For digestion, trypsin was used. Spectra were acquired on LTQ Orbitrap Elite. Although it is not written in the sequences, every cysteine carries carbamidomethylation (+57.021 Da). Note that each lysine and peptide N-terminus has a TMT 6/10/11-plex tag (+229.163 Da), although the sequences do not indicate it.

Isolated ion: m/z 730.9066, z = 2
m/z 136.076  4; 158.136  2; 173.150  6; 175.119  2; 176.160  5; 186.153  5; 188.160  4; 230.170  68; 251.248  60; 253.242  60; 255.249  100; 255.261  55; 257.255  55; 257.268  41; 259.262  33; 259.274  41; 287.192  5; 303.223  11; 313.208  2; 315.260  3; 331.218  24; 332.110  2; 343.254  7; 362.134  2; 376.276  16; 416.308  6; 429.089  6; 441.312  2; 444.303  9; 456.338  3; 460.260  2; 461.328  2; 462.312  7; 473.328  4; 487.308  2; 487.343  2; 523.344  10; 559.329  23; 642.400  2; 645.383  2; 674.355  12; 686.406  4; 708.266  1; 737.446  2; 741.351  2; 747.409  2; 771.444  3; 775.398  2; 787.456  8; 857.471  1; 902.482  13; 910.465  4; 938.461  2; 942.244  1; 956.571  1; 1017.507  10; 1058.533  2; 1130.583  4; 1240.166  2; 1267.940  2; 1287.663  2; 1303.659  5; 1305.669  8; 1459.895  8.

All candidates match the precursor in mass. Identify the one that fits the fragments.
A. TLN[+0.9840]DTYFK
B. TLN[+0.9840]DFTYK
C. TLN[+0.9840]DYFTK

Answer: A
Matched b and y ions per candidate: 13 for A, 9 for B and 9 for C.

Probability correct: 0.99
Interpreted peaks: 136.076 imm(Y), 230.170 tag ion, 303.223 a(1)+, 331.218 b(1)+, 376.276 y(1)+, 416.308 a(2)+, 444.303 b(2)+, 523.344 y(2)+, 559.329 b(3)+, 674.355 b(4)+, 686.406 y(3)+, 747.409 a(5)+, 775.398 b(5)+, 787.456 y(4)+, 902.482 y(5)+, 938.461 b(6)+, 1017.507 y(6)+, 1130.583 y(7)+